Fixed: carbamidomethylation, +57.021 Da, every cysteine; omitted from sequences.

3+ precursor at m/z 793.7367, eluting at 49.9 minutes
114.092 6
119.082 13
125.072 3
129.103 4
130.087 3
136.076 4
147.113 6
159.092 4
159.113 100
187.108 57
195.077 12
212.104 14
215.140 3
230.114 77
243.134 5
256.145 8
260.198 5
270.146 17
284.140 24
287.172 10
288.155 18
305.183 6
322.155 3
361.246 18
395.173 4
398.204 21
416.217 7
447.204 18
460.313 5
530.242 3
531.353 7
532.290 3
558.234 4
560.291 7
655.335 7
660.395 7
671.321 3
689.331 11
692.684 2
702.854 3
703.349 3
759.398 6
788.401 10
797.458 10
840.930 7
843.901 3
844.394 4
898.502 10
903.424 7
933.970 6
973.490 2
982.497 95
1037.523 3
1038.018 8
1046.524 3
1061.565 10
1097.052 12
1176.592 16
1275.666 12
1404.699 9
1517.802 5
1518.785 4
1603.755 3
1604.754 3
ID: SVTQPWYLEVDYTHEAVTIK
Certainty: confident
Modified residues: none; Calculated monoisotopic mass: 2378.1794 Da; Backbone bonds with an ion: 18 of 19; Protein's organism: Homo sapiens; Neutral mass: 2378.188 Da
Fragment ions: {"y1 +K": 147.113, "y2 +I": 260.198, "y3 +T": 361.246, "y4 +V": 460.313, "y5 +A": 531.353, "y6 +E": 660.395, "y7 +H": 797.458, "y8 +T": 898.502, "y9 +Y": 1061.565, "y10 +D": 1176.592, "y11 +V": 1275.666, "y12 +E": 1404.699, "y12^2+": 702.854, "y13 +L": 1517.802, "y13^2+": 759.398, "y14^2+ +Y": 840.930, "y15^2+ +W": 933.970, "y16^2+ +P": 982.497, "y17^2+ +Q": 1046.524, "y18^2+ +T": 1097.052, "b2 +SV": 187.108, "b3 +T": 288.155, "b4 +Q": 416.217, "y1-18": 129.103, "y1-17": 130.087, "y16-18^2+": 973.490, "y17-18^2+": 1037.523, "y17-17^2+": 1038.018, "b3-18": 270.146, "b4-18": 398.204, "b7-18": 844.394, "a2": 159.113, "internal TQ-18": 212.104, "internal TI": 215.140, "internal TQ": 230.114, "internal LE": 243.134, "internal PW-28": 256.145, "internal PW": 284.140, "internal PWY": 447.204, "internal PWYL": 560.291, "internal PWYLE": 689.331, "internal PWYLEV": 788.401, "Imm-Y": 136.076, "Imm-W": 159.092}

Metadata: The biological source of the sample is Homo sapiens. Fragmentation technique: HCD.